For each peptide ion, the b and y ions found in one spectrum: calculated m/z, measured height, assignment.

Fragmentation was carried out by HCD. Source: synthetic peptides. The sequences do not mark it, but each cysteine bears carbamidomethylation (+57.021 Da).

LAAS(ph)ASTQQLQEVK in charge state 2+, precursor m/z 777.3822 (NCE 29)
147.11 30 y(1)
185.13 56 b(2)
246.18 30 y(2)
256.17 17 b(3)
375.22 28 y(3)
487.27 5 y(8)²⁺
494.20 5 b(5)
503.28 40 y(4)
616.37 29 y(5)
744.43 39 y(6)
872.48 36 y(7)
973.53 61 y(8)
1060.56 100 y(9)
1131.60 25 y(10)
1298.60 17 y(11)

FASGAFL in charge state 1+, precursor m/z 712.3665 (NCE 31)
219.11 67 b(2)
279.17 100 y(2)
306.14 17 b(3)
350.21 5 y(3)
363.17 83 b(4)
434.20 81 b(5)
494.26 9 y(5)
581.27 16 b(6)

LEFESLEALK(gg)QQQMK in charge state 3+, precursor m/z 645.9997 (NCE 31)
147.11 16 y(1)
243.13 100 b(2)
278.15 19 y(2)
390.20 8 b(3)
406.21 13 y(3)
452.74 10 y(6)²⁺
509.28 9 y(7)²⁺
519.24 3 b(4)
534.27 20 y(4)
544.80 11 y(8)²⁺
606.28 9 b(5)
609.32 8 y(9)²⁺
662.33 40 y(5)
665.86 8 y(10)²⁺
701.86 1 b(11)²⁺
709.38 21 y(11)²⁺
719.36 2 b(6)
765.89 2 b(12)²⁺
773.90 9 y(12)²⁺
829.92 2 b(13)²⁺
847.43 32 y(13)²⁺
904.47 48 y(6)
911.95 7 y(14)²⁺
919.44 3 b(8)
1017.55 26 y(7)
1032.52 4 b(9)
1088.59 29 y(8)
1217.63 19 y(9)
1330.71 4 y(10)
1417.75 7 y(11)

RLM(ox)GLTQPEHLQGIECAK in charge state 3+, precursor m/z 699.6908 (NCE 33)
147.11 74 y(1)
218.15 29 y(2)
344.69 9 b(6)²⁺
378.18 56 y(3)
474.25 18 b(4)
507.22 32 y(4)
528.27 38 y(9)²⁺
587.33 32 b(5)
590.30 85 b(10)²⁺
620.31 9 y(5)
641.32 35 y(11)²⁺
646.84 21 b(11)²⁺
677.33 68 y(6)
688.38 35 b(6)
710.87 24 b(12)²⁺
739.38 59 b(13)²⁺
795.92 18 b(14)²⁺
805.39 38 y(7)
816.44 100 b(7)
860.45 26 b(15)²⁺
918.47 74 y(8)
940.46 9 b(16)²⁺
1042.54 71 b(9)
1055.53 32 y(9)
1179.59 6 b(10)
1281.63 21 y(11)

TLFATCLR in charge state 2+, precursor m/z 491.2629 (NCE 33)
175.12 12 y(1)
215.14 29 b(2)
288.20 3 y(2)
362.21 3 b(3)
448.23 5 y(3)
549.28 26 y(4)
620.32 38 y(5)
767.39 100 y(6)
880.47 2 y(7)

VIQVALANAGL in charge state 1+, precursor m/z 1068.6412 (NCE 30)
213.16 11 b(2)
260.16 3 y(3)
341.22 100 b(3)
374.20 5 y(4)
440.29 42 b(4)
445.24 3 y(5)
511.32 86 b(5)
558.32 4 y(6)
624.41 33 b(6)
629.36 3 y(7)
695.45 21 b(7)
728.43 1 y(8)
809.49 6 b(8)
880.53 26 b(9)

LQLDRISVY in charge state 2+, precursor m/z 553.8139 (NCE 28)
182.08 32 y(1)
242.15 45 b(2)
281.15 9 y(2)
355.23 3 b(3)
368.18 1 y(3)
370.23 1 b(6)²⁺
413.74 11 b(7)²⁺
463.28 5 b(8)²⁺
497.27 4 y(8)²⁺
626.36 4 b(5)
637.37 4 y(5)
739.45 7 b(6)
752.39 18 y(6)
826.48 22 b(7)
865.48 100 y(7)
925.55 31 b(8)
993.54 9 y(8)

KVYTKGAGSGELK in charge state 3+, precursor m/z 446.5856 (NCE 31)
147.11 61 y(1)
228.17 7 b(2)
260.20 71 y(2)
389.24 5 y(3)
391.23 7 b(3)
423.74 32 y(9)²⁺
446.26 17 y(4)
474.26 44 y(10)²⁺
475.26 7 b(10)²⁺
492.28 12 b(4)
533.29 12 y(5)
539.78 20 b(11)²⁺
555.79 100 y(11)²⁺
590.31 46 y(6)
596.32 15 b(12)²⁺
605.33 78 y(12)²⁺
620.38 7 b(5)
661.35 17 y(7)
677.40 5 b(6)
718.37 88 y(8)
846.47 20 y(9)
947.52 17 y(10)
1078.55 7 b(11)